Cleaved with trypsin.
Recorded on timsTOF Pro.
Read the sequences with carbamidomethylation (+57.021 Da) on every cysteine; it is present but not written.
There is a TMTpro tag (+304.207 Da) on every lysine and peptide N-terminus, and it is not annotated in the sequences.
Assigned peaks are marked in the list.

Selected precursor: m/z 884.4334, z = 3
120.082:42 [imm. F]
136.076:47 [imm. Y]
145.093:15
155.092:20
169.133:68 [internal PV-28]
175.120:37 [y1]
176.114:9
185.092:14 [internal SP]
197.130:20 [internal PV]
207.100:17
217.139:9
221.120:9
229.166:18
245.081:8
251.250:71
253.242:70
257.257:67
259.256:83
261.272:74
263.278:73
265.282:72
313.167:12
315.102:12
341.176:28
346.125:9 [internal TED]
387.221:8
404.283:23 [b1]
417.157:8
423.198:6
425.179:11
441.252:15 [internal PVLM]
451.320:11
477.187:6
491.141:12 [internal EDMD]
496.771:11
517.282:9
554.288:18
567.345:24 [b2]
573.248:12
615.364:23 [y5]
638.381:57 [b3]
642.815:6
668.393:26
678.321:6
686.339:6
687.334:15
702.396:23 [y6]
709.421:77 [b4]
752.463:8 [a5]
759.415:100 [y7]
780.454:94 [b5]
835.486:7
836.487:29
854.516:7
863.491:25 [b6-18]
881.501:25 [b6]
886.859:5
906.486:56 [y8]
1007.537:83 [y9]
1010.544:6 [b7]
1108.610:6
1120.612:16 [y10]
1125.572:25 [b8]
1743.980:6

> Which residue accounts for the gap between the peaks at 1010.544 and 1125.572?
The gap equals 115.028 and corresponds to aspartate (D), which has a residue mass of 115.027.

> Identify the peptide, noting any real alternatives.
VYAAATEDMDCLTFGSPVLMR (99%)

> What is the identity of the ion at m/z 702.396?
The signal at m/z 702.396 corresponds to y6, namely the last 6 residues (SPVLMR), charge 1+.

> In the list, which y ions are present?
y1, y5, y6, y7, y8, y9 and y10.

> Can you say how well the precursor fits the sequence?
The theoretical value, m/z 884.4328, yields a relative error of +0.7 ppm.